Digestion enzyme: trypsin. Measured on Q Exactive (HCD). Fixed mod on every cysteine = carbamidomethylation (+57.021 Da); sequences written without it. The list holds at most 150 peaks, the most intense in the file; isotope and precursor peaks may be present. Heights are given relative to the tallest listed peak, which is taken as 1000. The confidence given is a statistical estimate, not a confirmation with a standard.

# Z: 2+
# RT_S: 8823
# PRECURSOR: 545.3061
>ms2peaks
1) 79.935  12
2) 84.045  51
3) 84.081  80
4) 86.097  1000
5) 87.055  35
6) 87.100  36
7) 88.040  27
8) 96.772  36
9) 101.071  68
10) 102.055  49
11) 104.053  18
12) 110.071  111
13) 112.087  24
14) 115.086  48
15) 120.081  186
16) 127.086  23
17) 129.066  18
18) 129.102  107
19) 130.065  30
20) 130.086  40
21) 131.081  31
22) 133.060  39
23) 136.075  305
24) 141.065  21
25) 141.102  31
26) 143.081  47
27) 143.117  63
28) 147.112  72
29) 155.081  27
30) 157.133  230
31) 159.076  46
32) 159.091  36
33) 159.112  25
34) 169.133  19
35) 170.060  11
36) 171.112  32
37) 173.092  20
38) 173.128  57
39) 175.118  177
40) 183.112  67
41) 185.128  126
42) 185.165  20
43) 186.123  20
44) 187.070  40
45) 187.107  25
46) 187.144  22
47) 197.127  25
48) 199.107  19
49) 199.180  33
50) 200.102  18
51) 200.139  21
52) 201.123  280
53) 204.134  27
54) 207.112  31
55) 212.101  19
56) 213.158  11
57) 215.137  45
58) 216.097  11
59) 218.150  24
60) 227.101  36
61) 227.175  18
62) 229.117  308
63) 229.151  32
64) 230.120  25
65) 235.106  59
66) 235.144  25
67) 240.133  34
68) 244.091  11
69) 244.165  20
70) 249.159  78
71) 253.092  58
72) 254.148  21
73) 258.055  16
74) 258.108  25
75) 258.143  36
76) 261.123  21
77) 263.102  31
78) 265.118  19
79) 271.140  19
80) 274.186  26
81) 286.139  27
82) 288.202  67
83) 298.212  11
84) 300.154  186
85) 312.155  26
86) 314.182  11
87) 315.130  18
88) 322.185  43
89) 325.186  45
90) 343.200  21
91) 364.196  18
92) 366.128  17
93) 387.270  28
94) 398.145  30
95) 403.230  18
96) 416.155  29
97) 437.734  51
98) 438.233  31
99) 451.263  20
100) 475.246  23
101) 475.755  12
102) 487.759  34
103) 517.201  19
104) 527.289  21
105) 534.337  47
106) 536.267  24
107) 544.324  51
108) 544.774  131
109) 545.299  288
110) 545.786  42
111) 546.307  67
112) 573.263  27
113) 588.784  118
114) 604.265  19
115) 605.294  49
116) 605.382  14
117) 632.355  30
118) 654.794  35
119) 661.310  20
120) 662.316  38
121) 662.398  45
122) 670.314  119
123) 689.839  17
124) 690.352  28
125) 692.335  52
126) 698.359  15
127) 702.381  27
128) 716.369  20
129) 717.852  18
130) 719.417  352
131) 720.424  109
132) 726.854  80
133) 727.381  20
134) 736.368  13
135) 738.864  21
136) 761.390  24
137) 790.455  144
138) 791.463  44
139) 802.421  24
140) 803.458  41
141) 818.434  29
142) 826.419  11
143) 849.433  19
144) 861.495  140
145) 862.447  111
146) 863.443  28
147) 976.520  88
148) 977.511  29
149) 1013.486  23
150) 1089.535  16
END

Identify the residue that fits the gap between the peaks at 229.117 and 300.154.
A residue mass of 71.037, that of alanine (A), matches the observed gap of 71.037.

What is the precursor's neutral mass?
Taking the proton mass 1.00728 off the m/z and then multiplying by 2 gives 1088.598 Da.

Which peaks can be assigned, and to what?
y1 +R	175.118
y2 +V	274.186
y3 +L	387.270
y4 +F	534.337
y6 +GA	662.398
y7 +G	719.417
y8 +A	790.455
y9 +A	861.495
y10 +D	976.520
b2 +LD	229.117
b3 +A	300.154
a2	201.123
internal AG-CO	101.071
internal AA-CO	115.086
internal AG	129.066
internal AA	143.081
internal DA-CO	159.076
internal LV-CO	185.165
internal DA	187.070
internal AAG	200.102
internal LV	213.158
internal DAA	258.108
internal DAAG	315.130
immonium L/I	86.097
immonium D	88.040
immonium R-NH3	112.087
immonium F	120.081
immonium L/I M+1	87.100
b2 M+1	230.120
y7 M+1	720.424
y8 M+1	791.463

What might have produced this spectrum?
LDAAGGAFLVR
Probability correct: 99%
Other candidates: none in contention

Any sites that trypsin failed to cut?
No.

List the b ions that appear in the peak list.
b2 and b3.

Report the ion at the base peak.
The ion immonium L/I gives the peak at m/z 86.097; it corresponds to the immonium ion of leucine or isoleucine.